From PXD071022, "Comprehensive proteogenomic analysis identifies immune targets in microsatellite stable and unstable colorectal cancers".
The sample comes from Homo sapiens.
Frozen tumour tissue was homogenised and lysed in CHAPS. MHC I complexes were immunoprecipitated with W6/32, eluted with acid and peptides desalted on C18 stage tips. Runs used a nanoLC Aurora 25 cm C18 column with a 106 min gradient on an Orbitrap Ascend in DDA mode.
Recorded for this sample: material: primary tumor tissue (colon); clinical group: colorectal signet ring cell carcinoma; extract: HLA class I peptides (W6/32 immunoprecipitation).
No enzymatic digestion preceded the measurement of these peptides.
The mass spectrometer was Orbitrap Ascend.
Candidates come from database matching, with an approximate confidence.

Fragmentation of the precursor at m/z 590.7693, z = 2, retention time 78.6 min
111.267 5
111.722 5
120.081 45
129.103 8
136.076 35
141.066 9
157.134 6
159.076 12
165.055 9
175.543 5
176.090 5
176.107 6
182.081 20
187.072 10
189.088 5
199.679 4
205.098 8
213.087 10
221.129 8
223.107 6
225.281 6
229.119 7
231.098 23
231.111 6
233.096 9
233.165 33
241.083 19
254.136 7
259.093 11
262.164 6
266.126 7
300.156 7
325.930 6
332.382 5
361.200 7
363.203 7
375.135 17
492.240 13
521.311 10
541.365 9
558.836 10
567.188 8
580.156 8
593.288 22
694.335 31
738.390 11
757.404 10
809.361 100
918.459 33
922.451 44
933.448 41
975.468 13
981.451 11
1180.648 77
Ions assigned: 205.10 [y1 +W], 361.20 [y2 +R], 492.24 [y3 +M], 593.29 [y4 +T], 694.34 [y5 +T], 809.36 [y6 +D], 922.45 [y7 +I], 259.09 [b2 +EE], 241.08 [b2-H2O], 231.10 [a2]
Likeliest peptide: EEIDTTMRW
Assignment confidence: secure, 99%
Modified residues: none
Mass error: +0.9 ppm
From protein: ATP-binding cassette sub-family A member 6 (ABCA6, Q8N139)
Protein positions: 1600-1608
Species: Homo sapiens
Stretches of unproven order: none